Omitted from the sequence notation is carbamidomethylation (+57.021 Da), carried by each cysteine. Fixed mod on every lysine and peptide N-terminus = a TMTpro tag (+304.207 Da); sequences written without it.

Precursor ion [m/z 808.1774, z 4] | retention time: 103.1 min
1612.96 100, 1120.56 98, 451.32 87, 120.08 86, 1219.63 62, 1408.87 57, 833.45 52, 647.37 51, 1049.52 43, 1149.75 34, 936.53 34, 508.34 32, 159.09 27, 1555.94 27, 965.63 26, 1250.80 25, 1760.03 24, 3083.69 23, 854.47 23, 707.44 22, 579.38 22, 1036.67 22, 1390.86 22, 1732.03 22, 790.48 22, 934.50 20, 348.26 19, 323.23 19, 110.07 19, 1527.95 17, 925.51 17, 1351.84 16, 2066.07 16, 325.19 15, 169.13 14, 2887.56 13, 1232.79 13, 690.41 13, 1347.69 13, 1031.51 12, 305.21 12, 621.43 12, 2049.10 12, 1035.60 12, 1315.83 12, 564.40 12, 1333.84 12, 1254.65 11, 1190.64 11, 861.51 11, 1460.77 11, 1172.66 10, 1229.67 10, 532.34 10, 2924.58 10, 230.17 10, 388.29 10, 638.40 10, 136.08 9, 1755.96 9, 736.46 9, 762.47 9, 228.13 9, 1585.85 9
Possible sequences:
* NLDWTDAVQLTALVMSNQAM(ox)QQK	99%
Modifications: oxidation on M20
Chemical formula: C127[13C]14H231N33[15N]4O44S2
Intensity explained: 43%
Neutral mass: 3228.680 Da
Matched peaks:
mz,ion
1120.56,b7
451.32,y1
1219.63,b8
833.45,b4
647.37,b3
1049.52,b6
159.09,Imm-W
854.47,y4
707.44,y3
579.38,y2
790.48,y4-CH4SO
934.50,b5
925.51,y5
690.41,y3-NH3
1347.69,b9
1031.51,b6-H2O
305.21,cleaved tag
1254.65,y8
1190.64,y8-CH4SO
861.51,y5-CH4SO
1460.77,b10
532.34,b2

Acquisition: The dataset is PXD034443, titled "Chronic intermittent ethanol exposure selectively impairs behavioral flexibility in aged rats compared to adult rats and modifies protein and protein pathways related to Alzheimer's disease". Source species: Rattus norvegicus. Sample conditions: material: hippocampus; time: aged (70 weeks old at start); tmt mix: ethanol gavage and water gavage rats; fraction: 15. For digestion, trypsin was used. Data acquired on Q Exactive HF.